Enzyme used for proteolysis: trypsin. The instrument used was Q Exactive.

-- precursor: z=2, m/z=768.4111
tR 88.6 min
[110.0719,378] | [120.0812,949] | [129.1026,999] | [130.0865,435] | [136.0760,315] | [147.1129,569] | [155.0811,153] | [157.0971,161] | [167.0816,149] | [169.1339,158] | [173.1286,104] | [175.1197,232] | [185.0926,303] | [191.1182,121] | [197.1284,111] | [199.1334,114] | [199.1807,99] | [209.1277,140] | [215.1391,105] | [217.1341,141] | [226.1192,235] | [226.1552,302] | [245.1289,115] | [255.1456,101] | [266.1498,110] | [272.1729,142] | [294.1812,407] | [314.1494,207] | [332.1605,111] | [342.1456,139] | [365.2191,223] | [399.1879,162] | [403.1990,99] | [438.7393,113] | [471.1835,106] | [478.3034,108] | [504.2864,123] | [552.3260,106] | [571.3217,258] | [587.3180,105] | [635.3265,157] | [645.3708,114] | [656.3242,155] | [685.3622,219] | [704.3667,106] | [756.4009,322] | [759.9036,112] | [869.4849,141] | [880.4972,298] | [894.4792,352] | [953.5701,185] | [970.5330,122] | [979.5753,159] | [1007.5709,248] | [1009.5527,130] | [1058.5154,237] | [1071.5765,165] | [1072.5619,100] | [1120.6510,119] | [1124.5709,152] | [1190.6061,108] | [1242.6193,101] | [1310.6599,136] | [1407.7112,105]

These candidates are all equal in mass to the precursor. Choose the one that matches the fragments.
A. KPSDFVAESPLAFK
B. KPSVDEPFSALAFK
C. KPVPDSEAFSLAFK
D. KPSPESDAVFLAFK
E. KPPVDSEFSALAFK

Candidate B: KPSVDEPFSALAFK. b and y ions matched: 10 for A, 13 for B, 10 for C, 10 for D and 10 for E.

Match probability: 0.99
Peak labels: 120.0812 = immonium F | 129.1026 = y1-H2O | 130.0865 = y1-NH3 | 147.1129 = y1 | 209.1277 = b2-NH3 | 226.1552 = b2 | 294.1812 = y2 | 314.1494 = internal-PFS-H2O | 332.1605 = internal-PFS | 365.2191 = y3 | 399.1879 = internal-PSVD | 403.1990 = internal-PFSA | 478.3034 = y4 | 587.3180 = internal-PFSALA | 656.3242 = b6 | 704.3667 = y13++ | 759.9036 = precursor-NH3++ | 880.4972 = y8 | 1058.5154 = b10 | 1124.5709 = y10 | 1242.6193 = b12 | 1310.6599 = y12 | 1407.7112 = y13